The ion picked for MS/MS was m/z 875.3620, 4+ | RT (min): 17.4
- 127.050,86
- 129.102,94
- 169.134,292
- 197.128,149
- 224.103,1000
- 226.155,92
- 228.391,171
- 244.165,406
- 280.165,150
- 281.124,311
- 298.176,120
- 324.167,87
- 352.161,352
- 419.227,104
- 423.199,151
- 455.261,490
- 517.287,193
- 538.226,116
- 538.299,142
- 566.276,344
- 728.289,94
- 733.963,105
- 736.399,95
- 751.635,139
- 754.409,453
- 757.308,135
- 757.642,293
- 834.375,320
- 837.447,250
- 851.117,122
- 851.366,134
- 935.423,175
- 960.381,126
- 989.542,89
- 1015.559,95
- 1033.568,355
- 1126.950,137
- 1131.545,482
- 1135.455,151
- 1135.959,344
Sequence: S(ph)GPGAAN(deam)GNHDGHDDAKNQENEAPVT(ph)PTTPNPK [leaning, 65%] or S(ph)GPGAANGNHDGHDDAKNQEN(deam)EAPVT(ph)PTTPNPK [doubtful, 10%] or S(ph)GPGAANGNHDGHDDAKN(deam)QENEAPVT(ph)PTTPNPK [doubtful, 10%]
Annotated peaks, assuming the first:
224.103	b3-H3PO4
455.261	y4
1131.545	y10
754.409	y7
244.165	y2
1033.568	y10-H3PO4
352.161	b5-H3PO4
566.276	y10++
1135.959	b23-H3PO4++ iso1
281.124	b4-H3PO4
169.134	PV-CO internal
837.447	y8-H3PO4
517.287	y10-H3PO4++
935.423	y8
423.199	b6-H3PO4
1135.455	b23-H3PO4++
197.128	PV internal
538.299	y5-H2O
538.226	b7-H3PO4
419.227	y8-H3PO4++
736.399	y7-H2O
129.102	y1-H2O
226.155	y2-H2O
127.050	b2-H3PO4

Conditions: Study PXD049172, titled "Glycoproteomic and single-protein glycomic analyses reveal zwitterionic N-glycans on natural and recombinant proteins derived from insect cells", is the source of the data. Organisms in this study: Spodoptera frugiperda and Trichoplusia ni. Sample details: strain: Sf9; material: whole cell lysate; medium: IPL-41 medium without additives; time: 4 days; extract: tryptic glycopeptides, IP-HILIC enriched; fraction: IP-HILIC fraction 35. Protease for the digest: trypsin. Spectrometer: Orbitrap Exploris 480.